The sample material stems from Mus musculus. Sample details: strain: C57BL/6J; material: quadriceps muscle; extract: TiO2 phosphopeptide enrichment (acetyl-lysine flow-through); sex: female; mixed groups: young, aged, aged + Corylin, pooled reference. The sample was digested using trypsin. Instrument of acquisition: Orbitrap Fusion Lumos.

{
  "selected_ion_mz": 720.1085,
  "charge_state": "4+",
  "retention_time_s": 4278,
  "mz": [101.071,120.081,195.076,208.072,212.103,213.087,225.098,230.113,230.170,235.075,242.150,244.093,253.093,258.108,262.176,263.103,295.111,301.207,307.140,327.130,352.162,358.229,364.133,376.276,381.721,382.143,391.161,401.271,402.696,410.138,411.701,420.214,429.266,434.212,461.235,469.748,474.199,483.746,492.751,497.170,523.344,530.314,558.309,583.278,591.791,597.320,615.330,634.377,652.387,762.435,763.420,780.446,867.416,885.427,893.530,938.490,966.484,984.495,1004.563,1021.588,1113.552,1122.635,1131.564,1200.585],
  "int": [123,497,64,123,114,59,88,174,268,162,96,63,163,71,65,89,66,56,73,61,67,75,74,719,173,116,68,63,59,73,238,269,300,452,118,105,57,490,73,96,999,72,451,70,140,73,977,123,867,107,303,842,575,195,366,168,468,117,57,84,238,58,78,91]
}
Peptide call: [+229.1629]-AGAEGSS[-18.0106]NVFSM[+15.9949]FDQTQIQEFK[+229.1629] (low) / [+229.1629]-AGAEGS[-18.0106]SNVFSM[+15.9949]FDQTQIQEFK[+229.1629] (low)
Too few site-determining ions to place the modification firmly.
Protein match: Myosin regulatory light chain 11 (Myl11, P97457)
Position in protein: 10-31
Neutral mass: 2876.405 Da
Ions assigned, assuming the first: 101.071 -> immonium Q, 120.081 -> immonium F, 212.103 -> int QT-H2O, 230.113 -> int QT, 230.170 -> whole tag, 235.075 -> int SM[+15.9949], 242.150 -> int QI, 244.093 -> int DQ, 258.108 -> int QE, 262.176 -> y2²⁺, 263.103 -> int FD, 295.111 -> int M[+15.9949]F, 301.207 -> b1, 358.229 -> b2, 364.133 -> int FSM[+15.9949]-H2O, 376.276 -> y1, 381.721 -> y4-H2O²⁺, 382.143 -> int FSM[+15.9949], 391.161 -> int FDQ, 401.271 -> a3, 410.138 -> int M[+15.9949]FD, 429.266 -> b3, 497.170 -> int SM[+15.9949]FD, 523.344 -> y2, 530.314 -> a4, 558.309 -> b4, 597.320 -> b5-H2O, 615.330 -> b5, 634.377 -> y3-H2O, 652.387 -> y3, 762.435 -> y4-H2O, 763.420 -> y4-NH3, 780.446 -> y4, 867.416 -> b8-H2O, 885.427 -> b8, 893.530 -> y5, 966.484 -> b9-H2O, 984.495 -> b9, 1004.563 -> y6-NH3, 1021.588 -> y6, 1113.552 -> b10-H2O, 1122.635 -> y7, 1131.564 -> b10, 1200.585 -> b11-H2O